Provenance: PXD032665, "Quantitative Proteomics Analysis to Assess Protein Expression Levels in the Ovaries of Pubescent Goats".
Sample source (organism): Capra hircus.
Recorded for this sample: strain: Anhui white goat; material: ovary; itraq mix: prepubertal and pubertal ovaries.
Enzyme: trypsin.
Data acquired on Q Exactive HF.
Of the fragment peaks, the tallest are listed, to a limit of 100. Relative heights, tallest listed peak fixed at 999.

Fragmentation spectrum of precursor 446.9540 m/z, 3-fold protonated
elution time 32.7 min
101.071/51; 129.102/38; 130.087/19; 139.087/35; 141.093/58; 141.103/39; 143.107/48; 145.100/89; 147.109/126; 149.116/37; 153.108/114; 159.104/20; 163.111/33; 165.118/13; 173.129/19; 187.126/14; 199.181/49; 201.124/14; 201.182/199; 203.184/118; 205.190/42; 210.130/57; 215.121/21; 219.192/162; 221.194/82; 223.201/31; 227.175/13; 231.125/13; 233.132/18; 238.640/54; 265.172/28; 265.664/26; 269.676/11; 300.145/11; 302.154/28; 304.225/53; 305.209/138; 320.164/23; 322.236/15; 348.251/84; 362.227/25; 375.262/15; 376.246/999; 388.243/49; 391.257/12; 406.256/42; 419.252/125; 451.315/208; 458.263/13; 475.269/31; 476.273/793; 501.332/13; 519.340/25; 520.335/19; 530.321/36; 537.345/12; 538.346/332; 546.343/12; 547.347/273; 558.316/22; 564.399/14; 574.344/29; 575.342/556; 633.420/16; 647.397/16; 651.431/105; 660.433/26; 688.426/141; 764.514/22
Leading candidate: [+304.2054]-NGVILSK[+304.2054]
Match probability: 99%
Modified residues: an iTRAQ 8-plex tag on the N-terminus and an iTRAQ 8-plex tag on K7
Formula: C46[13C]14H107N15[15N]2O16
Precursor mass error: -6.7 ppm
Intensity explained: 48%
Backbone bonds with an ion: 6 of 6
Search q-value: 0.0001
Neutral mass: 1337.840 Da
Assigned peaks:
ion	m/z
LS-CO internal	173.129
IL-CO internal	199.181
LS internal	201.124
IL internal	227.175
y2^2+	269.676
whole tag	305.209
a1	391.257
b1	419.252
y1	451.315
b2-H2O	458.263
b2	476.273
y2-H2O	520.335
y2	538.346
a3	547.347
b3-NH3	558.316
b3	575.342
y3-H2O	633.420
y3	651.431
a4	660.433
b4	688.426
y4	764.514